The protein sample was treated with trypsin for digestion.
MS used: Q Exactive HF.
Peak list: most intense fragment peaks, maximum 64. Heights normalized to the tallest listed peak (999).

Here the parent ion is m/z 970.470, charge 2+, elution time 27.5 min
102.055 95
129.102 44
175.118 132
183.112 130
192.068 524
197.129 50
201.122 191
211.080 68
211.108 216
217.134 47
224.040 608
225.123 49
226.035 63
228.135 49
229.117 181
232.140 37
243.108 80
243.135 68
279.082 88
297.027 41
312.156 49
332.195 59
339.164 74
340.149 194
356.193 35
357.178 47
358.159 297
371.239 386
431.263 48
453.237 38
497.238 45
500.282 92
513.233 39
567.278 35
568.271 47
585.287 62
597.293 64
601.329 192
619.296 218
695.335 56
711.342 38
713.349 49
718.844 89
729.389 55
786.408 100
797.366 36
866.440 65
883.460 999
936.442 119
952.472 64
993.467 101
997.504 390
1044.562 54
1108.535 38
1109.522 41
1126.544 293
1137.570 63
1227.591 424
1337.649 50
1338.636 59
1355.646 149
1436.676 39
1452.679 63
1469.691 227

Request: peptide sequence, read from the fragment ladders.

Precursor: m/z 970.470; charge: 2+; neutral mass: 1938.925 Da.

y series read C-terminus first; origin at water plus a proton (19.018):
y1 175.118: +156.100 = R
y3 371.239: +196.121 = possibly P + V
y4 500.282: +129.043 = E
y5 601.329: +101.047 = T
y6 729.389: +128.060 = Q
y7 786.408: +57.019 = G
y8 883.460: +97.052 = P
y9 997.504: +114.044 = N
y10 1126.544: +129.040 = E
y11 1227.591: +101.047 = T
y12 1355.646: +128.055 = Q
y13 1469.691: +114.045 = N
From the final y ion to the whole peptide (MH+): 470.24 = a stretch of undetermined residues

From a start of one proton (1.007), the b ions read from the N-terminal end:
b2 229.117: +228.110 = possibly D + L/I, or E + V, or M + P
b3 358.159: +129.042 = E
b5 585.287: +227.128 = possibly A + R, or L/I + N, or Q + V
b6 713.349: +128.062 = Q

b 358.159 plus y 1469.691 differs from the neutral mass plus two protons by 113.09 = L/I

These singly charged ions give only part of the sequence: (228.110 Da)ELNQTENPGQTE(196.121 Da)R. L is written for L/I.

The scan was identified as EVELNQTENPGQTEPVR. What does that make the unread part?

EV weighs 228.111, for the gap of 228.110.
PV weighs 196.121, for the gap of 196.121.
Peptide mass: 1938.928 Da (calculated).

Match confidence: 99%
Matched peaks:
102.055: a1
175.118: y1
197.129: int(PV)
201.122: a2
211.108: b2-H2O
225.123: int(EL-H2O)
228.135: int(LN)
229.117: b2
243.108: int(NQ)
243.135: int(EL)
339.164: int(ELN-H2O)
340.149: b3-H2O
356.193: int(LNQ)
357.178: int(ELN)
358.159: b3
371.239: y3
453.237: b4-H2O
500.282: y4
567.278: b5-H2O
585.287: b5
601.329: y5
695.335: b6-H2O
713.349: b6
729.389: y6
786.408: y7
797.366: b7-NH3
866.440: y8-NH3
883.460: y8
997.504: y9
1108.535: y10-H2O
1109.522: y10-NH3
1126.544: y10
1227.591: y11
1337.649: y12-H2O
1338.636: y12-NH3
1355.646: y12
1452.679: y13-NH3
1469.691: y13